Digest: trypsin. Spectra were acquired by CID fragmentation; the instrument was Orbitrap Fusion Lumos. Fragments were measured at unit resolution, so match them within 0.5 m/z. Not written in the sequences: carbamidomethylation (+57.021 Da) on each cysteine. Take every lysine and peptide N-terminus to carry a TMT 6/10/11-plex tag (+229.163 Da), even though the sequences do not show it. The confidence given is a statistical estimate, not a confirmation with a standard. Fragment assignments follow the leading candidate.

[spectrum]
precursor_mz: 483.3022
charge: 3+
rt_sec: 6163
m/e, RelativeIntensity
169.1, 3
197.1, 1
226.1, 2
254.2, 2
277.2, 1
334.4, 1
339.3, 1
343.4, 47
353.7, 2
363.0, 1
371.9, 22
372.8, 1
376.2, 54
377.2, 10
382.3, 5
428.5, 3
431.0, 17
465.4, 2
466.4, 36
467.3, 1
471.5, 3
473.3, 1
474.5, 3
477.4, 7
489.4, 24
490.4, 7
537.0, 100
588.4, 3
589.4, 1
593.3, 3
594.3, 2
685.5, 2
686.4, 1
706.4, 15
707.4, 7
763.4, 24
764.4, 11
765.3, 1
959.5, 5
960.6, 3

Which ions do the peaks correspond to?
343.4	y4++
371.9	y5++
376.2	y1+
377.2	y1+ 13C
382.3	b5++
428.5	y6++
431.0	b6++
477.4	precursor-H2O+++
489.4	y2+
490.4	y2+ 13C
537.0	b8++
588.4	y3+
589.4	y3+ 13C
593.3	b3+
685.5	y4+
706.4	b4+
707.4	b4+ 13C
763.4	b5+
764.4	b5+ 13C
959.5	b7+
960.6	b7+ 13C

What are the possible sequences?
1. DTFLGPVLK, confident

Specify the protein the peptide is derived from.
Nucleolar complex protein 2 homolog (NOC2L, Q9Y3T9), residues 326 to 334.